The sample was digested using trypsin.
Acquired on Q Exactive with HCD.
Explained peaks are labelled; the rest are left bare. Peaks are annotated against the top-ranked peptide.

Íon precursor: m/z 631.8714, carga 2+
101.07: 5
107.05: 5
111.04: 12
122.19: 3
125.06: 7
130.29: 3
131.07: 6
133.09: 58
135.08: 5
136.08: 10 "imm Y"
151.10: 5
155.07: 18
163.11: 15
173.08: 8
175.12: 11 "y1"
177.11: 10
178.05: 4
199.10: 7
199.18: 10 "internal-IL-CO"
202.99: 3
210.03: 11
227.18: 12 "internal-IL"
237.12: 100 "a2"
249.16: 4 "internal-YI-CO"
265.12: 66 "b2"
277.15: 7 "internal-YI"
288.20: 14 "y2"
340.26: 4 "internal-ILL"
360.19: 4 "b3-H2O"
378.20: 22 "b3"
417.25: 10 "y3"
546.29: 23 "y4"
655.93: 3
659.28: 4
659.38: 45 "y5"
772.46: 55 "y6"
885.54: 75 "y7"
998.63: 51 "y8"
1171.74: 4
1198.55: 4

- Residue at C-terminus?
  Arginine (R)

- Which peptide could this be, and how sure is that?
  - TYILLLEELR [confident, 99%]